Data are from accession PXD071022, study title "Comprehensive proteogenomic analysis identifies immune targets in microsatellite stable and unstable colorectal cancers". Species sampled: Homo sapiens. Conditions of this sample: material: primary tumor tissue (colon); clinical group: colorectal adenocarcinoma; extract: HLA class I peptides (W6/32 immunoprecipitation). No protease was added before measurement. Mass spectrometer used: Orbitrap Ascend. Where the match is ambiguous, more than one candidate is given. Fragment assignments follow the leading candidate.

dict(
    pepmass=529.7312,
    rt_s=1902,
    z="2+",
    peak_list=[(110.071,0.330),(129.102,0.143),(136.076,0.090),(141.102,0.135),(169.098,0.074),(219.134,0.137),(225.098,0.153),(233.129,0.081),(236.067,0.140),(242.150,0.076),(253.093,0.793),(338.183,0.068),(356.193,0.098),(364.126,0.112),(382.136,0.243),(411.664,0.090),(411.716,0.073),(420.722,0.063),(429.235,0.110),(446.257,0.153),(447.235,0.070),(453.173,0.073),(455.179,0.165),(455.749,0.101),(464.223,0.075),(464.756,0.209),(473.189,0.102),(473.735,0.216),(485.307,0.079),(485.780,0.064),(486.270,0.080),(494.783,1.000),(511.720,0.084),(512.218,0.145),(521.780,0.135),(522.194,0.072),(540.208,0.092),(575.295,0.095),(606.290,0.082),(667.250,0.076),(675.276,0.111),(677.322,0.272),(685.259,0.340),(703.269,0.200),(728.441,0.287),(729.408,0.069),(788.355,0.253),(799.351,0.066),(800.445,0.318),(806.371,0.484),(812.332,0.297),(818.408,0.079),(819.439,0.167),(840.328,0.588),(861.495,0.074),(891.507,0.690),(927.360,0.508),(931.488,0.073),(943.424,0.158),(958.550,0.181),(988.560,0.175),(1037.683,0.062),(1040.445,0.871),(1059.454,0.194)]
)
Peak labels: y2 +SL (219.134); y3 +H (356.193); y5 +SY (606.290); y6 +A (677.322); y7 +E (806.371); y8 +H (943.424); b2 +DH (253.093); b3 +E (382.136); b4 +A (453.173); b5 +S (540.208); b6 +Y (703.269); b7 +H (840.328); b8 +S (927.360); y3-H2O (338.183); y7-H2O (788.355); b3-H2O (364.126); b5-H2O (522.194); b6-H2O (685.259); b7-H2O++ (411.664); b8-H2O++ (455.179); a2 (225.098); a6 (675.276); a7 (812.332); Imm-H (110.071); Imm-Y (136.076)
Suggested sequence: DHEASYHSL
Certainty: very high, 99%
Alternative assignments: none in contention
Modified residues: none | Elemental formula: C45H63N13O17 | Calculated monoisotopic mass: 1057.4465 Da | Precursor mass error: +1.3 ppm | Bonds covered: 8 of 8 | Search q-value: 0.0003 | Protein: TOX high mobility group box family member 2 (TOX2, Q96NM4) | Position in protein: 96-104 | Organism: Homo sapiens | Neutral mass: 1057.448 Da
Probably co-isolated: APYSRPKQL (2+, m/z 530.30): b2 (169.098); y4 (485.307); b5 (575.295); y6 (728.441); b7 (800.445); y7 (891.507); y8 (988.560)